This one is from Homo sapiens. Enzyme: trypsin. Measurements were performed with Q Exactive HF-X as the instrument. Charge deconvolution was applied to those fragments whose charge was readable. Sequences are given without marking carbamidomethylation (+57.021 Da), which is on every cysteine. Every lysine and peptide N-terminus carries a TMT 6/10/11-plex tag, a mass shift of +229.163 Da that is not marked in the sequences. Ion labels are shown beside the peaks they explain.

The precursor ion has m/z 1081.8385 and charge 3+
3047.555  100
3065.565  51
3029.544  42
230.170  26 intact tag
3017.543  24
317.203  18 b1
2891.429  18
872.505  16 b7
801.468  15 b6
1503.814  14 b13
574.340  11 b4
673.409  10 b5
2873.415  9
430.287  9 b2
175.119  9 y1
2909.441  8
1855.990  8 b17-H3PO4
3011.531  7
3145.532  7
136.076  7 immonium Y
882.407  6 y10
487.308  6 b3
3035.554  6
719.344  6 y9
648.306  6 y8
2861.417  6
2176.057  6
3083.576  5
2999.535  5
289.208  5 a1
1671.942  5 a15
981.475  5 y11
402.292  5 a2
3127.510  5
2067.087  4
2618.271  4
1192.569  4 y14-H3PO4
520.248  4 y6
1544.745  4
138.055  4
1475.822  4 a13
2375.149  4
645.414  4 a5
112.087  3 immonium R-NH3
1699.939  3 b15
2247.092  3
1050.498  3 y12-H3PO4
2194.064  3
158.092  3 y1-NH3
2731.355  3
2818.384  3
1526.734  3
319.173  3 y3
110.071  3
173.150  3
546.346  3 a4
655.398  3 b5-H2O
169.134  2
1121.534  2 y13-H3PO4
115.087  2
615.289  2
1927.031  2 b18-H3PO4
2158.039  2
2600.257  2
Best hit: SLGSVQAPSYGARPVSS(ph)AAS(ph)VYAGAGGSGSR [medium, 65%]; alternatively SLGSVQAPSYGARPVS(ph)SAAS(ph)VYAGAGGSGSR [very low, 30%]
Too few site-determining ions to place the modification firmly.
Species: Homo sapiens | Neutral mass: 3242.494 Da